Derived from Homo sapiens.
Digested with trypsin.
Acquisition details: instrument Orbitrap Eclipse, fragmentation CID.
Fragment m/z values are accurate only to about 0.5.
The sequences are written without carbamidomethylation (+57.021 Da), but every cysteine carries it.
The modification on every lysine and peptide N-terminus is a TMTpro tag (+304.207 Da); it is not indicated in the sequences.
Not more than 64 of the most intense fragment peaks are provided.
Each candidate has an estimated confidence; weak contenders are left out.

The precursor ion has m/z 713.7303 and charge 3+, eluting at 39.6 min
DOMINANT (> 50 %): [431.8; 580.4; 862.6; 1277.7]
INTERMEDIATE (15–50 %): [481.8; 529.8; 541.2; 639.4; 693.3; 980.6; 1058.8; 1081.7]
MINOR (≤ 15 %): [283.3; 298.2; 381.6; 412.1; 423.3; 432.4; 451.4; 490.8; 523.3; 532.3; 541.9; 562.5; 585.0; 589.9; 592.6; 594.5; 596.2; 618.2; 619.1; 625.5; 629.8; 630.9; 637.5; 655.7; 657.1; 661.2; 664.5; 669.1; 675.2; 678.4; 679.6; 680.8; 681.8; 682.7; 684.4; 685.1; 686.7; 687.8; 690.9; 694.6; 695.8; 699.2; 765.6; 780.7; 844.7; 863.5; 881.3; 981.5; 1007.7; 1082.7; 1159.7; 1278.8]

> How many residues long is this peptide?
Its length is 15 residues.

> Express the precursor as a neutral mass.
The expression (m/z − 1.00728) × 3 evaluates to 2138.169 Da.

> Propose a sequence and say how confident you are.
- ADTTSTVTPVPGQEK (confidence 0.99)

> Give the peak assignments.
{"431.8": "y_5++", "451.4": "y_1", "490.8": "b_7++", "529.8": "y_7++", "541.2": "b_8++", "580.4": "y_2", "589.9": "b_9++", "639.4": "b_10++", "693.3": "b_4", "862.6": "y_5", "980.6": "b_7", "981.5": "b_7 isotope", "1058.8": "y_7", "1081.7": "b_8", "1082.7": "b_8 isotope", "1159.7": "y_8", "1277.7": "b_10", "1278.8": "b_10 isotope"}

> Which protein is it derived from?
Histone-lysine N-methyltransferase EHMT1 (EHMT1, Q9H9B1), residues 645 to 659.

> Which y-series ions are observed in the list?
y1, y2, y5, y7 and y8.

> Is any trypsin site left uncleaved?
Zero.